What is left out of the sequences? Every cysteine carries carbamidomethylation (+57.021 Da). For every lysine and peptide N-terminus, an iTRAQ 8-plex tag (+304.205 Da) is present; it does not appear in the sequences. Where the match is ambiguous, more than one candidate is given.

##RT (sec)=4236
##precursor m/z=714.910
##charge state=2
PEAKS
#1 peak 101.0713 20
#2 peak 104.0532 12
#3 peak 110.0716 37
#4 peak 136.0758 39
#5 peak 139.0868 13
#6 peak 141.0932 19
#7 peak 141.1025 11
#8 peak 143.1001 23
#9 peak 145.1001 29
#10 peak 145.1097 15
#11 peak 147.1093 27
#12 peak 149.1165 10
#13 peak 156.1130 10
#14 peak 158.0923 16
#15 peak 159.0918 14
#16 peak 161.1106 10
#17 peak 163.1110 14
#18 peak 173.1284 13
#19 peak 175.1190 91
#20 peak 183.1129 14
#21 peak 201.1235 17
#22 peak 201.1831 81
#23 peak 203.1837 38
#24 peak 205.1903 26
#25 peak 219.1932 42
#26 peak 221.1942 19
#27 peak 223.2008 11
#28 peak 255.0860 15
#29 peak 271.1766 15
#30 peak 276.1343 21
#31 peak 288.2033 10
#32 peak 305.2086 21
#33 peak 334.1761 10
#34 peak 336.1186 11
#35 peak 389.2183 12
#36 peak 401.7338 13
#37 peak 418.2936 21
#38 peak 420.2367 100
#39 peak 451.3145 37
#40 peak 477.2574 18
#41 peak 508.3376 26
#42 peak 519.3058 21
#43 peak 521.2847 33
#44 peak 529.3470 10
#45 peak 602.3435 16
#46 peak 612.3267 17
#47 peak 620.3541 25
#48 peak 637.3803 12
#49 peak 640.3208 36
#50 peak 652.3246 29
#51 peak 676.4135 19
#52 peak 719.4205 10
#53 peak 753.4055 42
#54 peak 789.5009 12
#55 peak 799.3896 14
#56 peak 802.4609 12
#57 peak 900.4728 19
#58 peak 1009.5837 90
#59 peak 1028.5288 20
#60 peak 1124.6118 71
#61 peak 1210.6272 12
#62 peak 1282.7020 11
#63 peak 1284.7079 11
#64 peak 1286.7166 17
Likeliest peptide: DGYLFQLLR
Probability correct: 99%
Mods: only the fixed ones
Theoretical neutral mass: 1427.8080 Da
Matched intensity: 44%
From protein: Histidine-rich glycoprotein (HRG, P04196)
Protein positions: 44-52
Organism: Homo sapiens
Neutral mass: 1427.805 Da
Stretches of unproven order: none
Fragment matches: imm. Q 101.0713 | imm. Y 136.0758 | y1-17 158.0923 | y1 175.1190 | y2-17 271.1766 | internal-FQ 276.1343 | y2 288.2033 | internal-GYL 334.1761 | internal-LFQ 389.2183 | b1 420.2367 | b2 477.2574 | y4 529.3470 | a3 612.3267 | b3 640.3208 | y5 676.4135 | b4 753.4055 | y6 789.5009 | b5 900.4728 | y8 1009.5837 | b6 1028.5288 | b7-17 1124.6118

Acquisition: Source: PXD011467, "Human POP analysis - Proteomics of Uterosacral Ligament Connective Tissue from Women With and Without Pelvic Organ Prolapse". The specimen is from Homo sapiens. Sample details: material: uterosacral ligament connective tissue. Digest: trypsin. Note that the instrument was Q Exactive.